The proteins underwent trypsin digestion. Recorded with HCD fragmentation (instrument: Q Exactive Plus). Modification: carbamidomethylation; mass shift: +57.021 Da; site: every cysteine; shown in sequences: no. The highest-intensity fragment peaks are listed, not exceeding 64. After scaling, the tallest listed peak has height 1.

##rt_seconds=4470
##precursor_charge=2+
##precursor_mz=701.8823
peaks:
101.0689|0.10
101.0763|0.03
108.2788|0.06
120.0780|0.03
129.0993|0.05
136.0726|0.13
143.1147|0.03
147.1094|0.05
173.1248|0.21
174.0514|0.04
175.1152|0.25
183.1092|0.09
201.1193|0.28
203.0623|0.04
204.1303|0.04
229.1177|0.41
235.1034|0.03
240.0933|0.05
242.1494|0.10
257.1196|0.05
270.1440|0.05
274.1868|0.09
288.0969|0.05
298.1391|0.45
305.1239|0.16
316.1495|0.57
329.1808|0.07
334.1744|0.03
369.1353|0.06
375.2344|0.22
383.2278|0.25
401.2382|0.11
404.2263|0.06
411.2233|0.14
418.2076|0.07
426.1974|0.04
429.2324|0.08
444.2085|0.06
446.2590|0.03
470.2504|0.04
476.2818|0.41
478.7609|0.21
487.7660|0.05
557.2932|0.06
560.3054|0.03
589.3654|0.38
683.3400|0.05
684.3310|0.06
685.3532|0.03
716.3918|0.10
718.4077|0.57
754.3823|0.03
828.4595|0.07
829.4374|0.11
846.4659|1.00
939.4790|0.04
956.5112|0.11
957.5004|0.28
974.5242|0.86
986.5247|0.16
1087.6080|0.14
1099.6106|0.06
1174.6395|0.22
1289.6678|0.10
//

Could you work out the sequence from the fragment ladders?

The uncharged mass of the precursor at m/z 701.8823 (2+) is 1401.750 Da.

Beginning at water plus a proton (19.018), read the y ions from the C-terminus:
y2 274.1868: +255.1690 = possibly R + V
y3 375.2344: +101.0476 = T
y4 476.2818: +101.0474 = T
y5 589.3654: +113.0836 = L/I
y6 718.4077: +129.0423 = E
y7 846.4659: +128.0582 = Q
y8 974.5242: +128.0583 = Q
y9 1087.6080: +113.0838 = L/I
y10 1174.6395: +87.0315 = S
y11 1289.6678: +115.0283 = D
From: last y ion; to: whole peptide (MH+); difference: 113.09 = L/I

Starting from a proton (1.007), the b series reads from the N-terminus:
b2 229.1177: +228.1104 = possibly D + L/I, or E + V, or M + P
b3 316.1495: +87.0318 = S
b4 429.2324: +113.0829 = L/I
b5 557.2932: +128.0608 = Q
b6 685.3532: +128.0600 = Q

Result: LDSLQQELTT(255.1690 Da), incomplete where a mass is shown. L = Leu or Ile.

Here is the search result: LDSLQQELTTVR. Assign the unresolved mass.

VR accounts for the 255.1690 gap (calc. 255.170).
Its calculated mass is 1401.746 Da, and the precursor gives 1401.750.

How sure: almost certain
Matched peaks: {"b2": 229.1177, "internal-LQ": 242.1494, "y2": 274.1868, "b3-H2O": 298.1391, "b3": 316.1495, "internal-SLQ": 329.1808, "y3": 375.2344, "a4": 401.2382, "b4-H2O": 411.2233, "b4": 429.2324, "internal-DSLQ": 444.2085, "y4": 476.2818, "y8-H2O++": 478.7609, "y8++": 487.7660, "b5": 557.2932, "y5": 589.3654, "b6": 685.3532, "y6": 718.4077, "y7-H2O": 828.4595, "y7-NH3": 829.4374, "y7": 846.4659, "y8-H2O": 956.5112, "y8-NH3": 957.5004, "y8": 974.5242, "y9": 1087.6080, "y10": 1174.6395, "y11": 1289.6678}